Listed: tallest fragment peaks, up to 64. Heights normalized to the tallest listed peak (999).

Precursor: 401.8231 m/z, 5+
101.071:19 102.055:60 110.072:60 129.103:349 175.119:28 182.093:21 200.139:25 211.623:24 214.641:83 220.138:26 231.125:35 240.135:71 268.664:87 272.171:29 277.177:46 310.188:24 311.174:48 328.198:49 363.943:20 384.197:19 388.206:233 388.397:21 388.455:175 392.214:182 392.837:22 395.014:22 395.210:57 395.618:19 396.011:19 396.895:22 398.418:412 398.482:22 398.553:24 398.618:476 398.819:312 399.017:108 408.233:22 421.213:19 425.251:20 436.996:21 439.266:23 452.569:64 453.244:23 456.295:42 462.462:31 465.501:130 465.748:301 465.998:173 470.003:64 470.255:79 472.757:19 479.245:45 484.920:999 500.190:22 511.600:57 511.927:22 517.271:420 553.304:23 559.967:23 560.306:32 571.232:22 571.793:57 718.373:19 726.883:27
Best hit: KQAKPPGRPFGGPSGDRPR (very strong)
Modifications: none; Elemental formula: C87H141N31O24; Calculated mass: 2004.0766 Da; Mass error: +1.3 ppm; Matched intensity: 60%; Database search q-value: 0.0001; Order not fixed by the main ion series: K1-A3, G7-R8, P9-G11, G12-D16
Fragment annotation: {"101.07": "immonium Q", "175.12": "y1", "200.14": "internal-AK", "214.64": "y3(2+)", "220.14": "b4-NH3(2+)", "240.14": "b2-NH3", "268.66": "b5-NH3(2+)", "272.17": "y2", "277.18": "b5(2+)", "310.19": "b3-H2O", "311.17": "b3-NH3", "328.20": "b3", "384.20": "y7-NH3(2+)", "398.42": "precursor-NH3(5+)", "398.62": "precursor-NH3(5+) isotope", "398.82": "precursor-NH3(5+) 2nd isotope", "399.02": "precursor-NH3(5+) 3rd isotope", "408.23": "internal-PPGR", "421.21": "y8(2+)", "425.25": "internal-QAKP", "439.27": "b4-NH3", "452.57": "y13(3+)", "456.30": "b4", "484.92": "y14(3+)", "517.27": "y15(3+)", "559.97": "y16(3+)", "560.31": "y16(3+) isotope", "571.79": "y11(2+)", "718.37": "y14-NH3(2+)", "726.88": "y14(2+)"}

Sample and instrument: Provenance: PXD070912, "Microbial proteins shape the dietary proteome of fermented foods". Sample details: material: tempeh; extract: SDS lysate, S-Trap tryptic peptides. Digestion enzyme: trypsin. The mass spectrometer used was Orbitrap Exploris 480, with HCD as the fragmentation method.